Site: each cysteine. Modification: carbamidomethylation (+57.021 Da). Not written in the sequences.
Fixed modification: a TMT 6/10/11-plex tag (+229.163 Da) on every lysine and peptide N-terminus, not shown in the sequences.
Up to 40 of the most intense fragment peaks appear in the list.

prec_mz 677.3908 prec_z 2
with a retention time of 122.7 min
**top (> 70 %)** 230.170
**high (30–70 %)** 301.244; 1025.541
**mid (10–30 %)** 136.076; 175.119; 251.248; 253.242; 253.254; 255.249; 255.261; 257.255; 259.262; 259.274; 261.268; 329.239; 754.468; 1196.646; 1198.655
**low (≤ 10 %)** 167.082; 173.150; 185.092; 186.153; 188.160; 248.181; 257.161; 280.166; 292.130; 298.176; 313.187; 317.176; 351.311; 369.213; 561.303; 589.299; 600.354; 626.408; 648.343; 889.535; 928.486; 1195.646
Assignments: 175.119 y1; 928.486 y8; 1025.541 y9; 329.239 b1; 626.408 b4; 754.468 b6; 257.161 y2-NH3; 301.244 a1; 280.166 int PSL-H2O; 292.130 int AGY; 298.176 int PSL; 369.213 int PSLA; 589.299 int PSLAGY; 136.076 imm. Y; 230.170 intact tag
Shortlist:
1) VPSLAGYYVR, probability 99%
Chemical formula: C61[13C]4H101N14[15N]O16 | Calculated mass: 1352.7655 Da | Explained intensity: 48% | Bonds covered: 5 of 9 | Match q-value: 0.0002 | From protein: Uncharacterized protein (MGAL_10B011156, A0A8B6DLB8) | Protein positions: 163-172 | Observed mass: 1352.767 Da | Order not fixed by the main ion series: S3-L4, A5-G6, Y7-V9

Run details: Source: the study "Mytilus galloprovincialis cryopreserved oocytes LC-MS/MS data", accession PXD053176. The sample derives from Mytilus galloprovincialis. Experimental condition: material: oocytes; multiplexed conditions: seawater control, DMSO 1.5 M, ethylene glycol 1.5 M, each cryoprotectant with flash freezing or monitored slow freezing; fraction: 6. Proteins were digested with trypsin. Measured on LTQ Orbitrap Elite.